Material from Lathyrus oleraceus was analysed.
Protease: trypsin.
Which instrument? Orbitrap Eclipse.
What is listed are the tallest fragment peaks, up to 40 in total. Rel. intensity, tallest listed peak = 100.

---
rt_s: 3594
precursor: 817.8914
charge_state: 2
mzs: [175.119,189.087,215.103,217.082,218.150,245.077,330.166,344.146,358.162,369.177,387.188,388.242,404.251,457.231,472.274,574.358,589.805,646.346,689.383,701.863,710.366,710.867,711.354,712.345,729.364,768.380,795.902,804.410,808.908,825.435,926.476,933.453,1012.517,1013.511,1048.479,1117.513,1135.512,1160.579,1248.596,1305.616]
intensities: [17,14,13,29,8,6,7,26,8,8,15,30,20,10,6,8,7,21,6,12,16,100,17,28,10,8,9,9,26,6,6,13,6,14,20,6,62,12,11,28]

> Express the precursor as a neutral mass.
Using (m/z − 1.00728) × 2, the mass is 1633.768 Da.

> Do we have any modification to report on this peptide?
No.

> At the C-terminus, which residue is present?
Lysine (K).

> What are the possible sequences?
SELGLSDEDDAVSVAK 99%

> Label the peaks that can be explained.
189.087 = a2 | 217.082 = b2 | 218.150 = y2 | 330.166 = b3 | 369.177 = b4-18 | 387.188 = b4 | 404.251 = y4 | 574.358 = y6 | 689.383 = y7 | 804.410 = y8 | 933.453 = y9 | 1048.479 = y10 | 1135.512 = y11 | 1248.596 = y12 | 1305.616 = y13
Further peaks fit a co-eluting peptide: VDELFSTIPEDGRR (2+), giving 175.119 = y1 | 215.103 = b2 | 344.146 = b3 | 388.242 = y3 | 457.231 = b4 | 729.364 = y6